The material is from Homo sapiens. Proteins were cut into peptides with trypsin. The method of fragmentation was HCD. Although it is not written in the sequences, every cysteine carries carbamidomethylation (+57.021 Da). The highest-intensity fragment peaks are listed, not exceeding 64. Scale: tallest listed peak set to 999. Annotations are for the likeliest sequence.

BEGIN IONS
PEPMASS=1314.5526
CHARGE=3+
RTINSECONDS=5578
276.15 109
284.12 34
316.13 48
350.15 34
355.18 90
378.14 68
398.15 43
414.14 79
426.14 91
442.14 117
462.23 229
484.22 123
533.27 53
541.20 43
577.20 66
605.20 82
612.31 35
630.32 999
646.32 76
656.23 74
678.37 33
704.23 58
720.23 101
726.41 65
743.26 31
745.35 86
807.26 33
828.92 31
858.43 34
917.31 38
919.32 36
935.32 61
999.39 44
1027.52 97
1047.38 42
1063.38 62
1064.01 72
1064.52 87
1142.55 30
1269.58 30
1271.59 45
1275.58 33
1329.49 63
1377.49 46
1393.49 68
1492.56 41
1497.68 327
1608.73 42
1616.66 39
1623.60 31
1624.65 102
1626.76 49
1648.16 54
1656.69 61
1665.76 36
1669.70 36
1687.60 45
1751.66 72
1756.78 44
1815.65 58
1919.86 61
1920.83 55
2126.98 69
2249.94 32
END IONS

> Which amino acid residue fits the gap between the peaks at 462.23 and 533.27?
The gap amounts to 71.04; the matching residue is alanine (A) at residue mass 71.04.

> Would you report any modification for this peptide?
Yes; acetylation on the N-terminus and oxidation on M1.

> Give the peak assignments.
630.32: y5+ | 462.23: y3+ | 484.22: internal PAWE | 442.14: b3+ | 276.15: y2+ | 720.23: b5+ | 355.18: internal PAW | 745.35: y6+ | 605.20: b4+ | 414.14: a3+ | 656.23: b5-CH4SO+ | 1751.66: b14-CH4SO+ | 1064.01: y17++ | 2126.98: y17+ | 378.14: b3-CH4SO+ | 1393.49: b11+ | 577.20: a4+ | 1329.49: b11-CH4SO+ | 1063.38: b8+ | 935.32: b7+ | 1815.65: b14+ | 1648.16: b26-NH3++ | 533.27: y4+ | 316.13: internal WE | 1687.60: b13+ | 541.20: b4-CH4SO+ | 1492.56: b12-CH4SO+ | 917.31: b7-H2O+ | 612.31: y5-H2O+ | 284.12: internal DPA | 858.43: y7+ | 807.26: b6+ | 678.37: y11++ | 743.26: b6-CH4SO+ | 1623.60: b13-CH4SO+ | 828.92: y13++

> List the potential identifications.
(ac)-M(ox)DHYDSQQTNDYMQPEEDWDRDLLLDPAWEK
How sure: 0.98

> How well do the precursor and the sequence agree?
Against the calculated m/z of 1314.5562, the error is -2.8 ppm.

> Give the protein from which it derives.
Alpha-actinin-1 (ACTN1, P12814), residues 1 to 31.

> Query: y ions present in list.
y2, y3, y4, y5, y6, y7, y11, y13 and y17.